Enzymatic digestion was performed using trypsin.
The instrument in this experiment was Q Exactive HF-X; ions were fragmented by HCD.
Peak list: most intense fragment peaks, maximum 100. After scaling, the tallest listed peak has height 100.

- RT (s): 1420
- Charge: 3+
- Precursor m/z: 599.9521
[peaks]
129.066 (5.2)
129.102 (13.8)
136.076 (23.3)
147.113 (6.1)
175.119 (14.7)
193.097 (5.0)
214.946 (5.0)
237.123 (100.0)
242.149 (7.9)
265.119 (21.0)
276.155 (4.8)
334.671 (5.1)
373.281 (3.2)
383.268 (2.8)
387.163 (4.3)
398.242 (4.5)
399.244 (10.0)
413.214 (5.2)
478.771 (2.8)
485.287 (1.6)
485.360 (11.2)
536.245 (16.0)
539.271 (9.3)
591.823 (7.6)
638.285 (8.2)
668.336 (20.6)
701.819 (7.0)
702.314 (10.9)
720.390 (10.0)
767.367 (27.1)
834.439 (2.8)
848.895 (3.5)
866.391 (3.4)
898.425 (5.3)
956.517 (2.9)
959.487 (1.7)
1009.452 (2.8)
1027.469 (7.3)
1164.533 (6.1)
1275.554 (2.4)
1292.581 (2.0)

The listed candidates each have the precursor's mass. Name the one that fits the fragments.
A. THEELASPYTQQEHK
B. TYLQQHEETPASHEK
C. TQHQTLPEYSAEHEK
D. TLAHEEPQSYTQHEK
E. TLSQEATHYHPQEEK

The peptide is TYLQQHEETPASHEK (B). Series b and y, matched ions: 3 for A, 12 for B, 4 for C, 4 for D and 4 for E.

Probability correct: 99%
Peak identities: {"237.123": "a2", "767.367": "y13²⁺", "136.076": "immonium Y", "265.119": "b2", "668.336": "y6", "129.102": "y1-H2O", "702.314": "y12-NH3²⁺", "638.285": "y11-NH3²⁺", "242.149": "int(LQ)", "1027.469": "y9", "701.819": "y12-H2O²⁺", "147.113": "y1", "1164.533": "y10", "898.425": "y8", "413.214": "y3", "334.671": "y6²⁺", "276.155": "y2", "848.895": "y14²⁺", "1009.452": "y9-H2O", "1275.554": "y11-NH3", "1292.581": "y11"}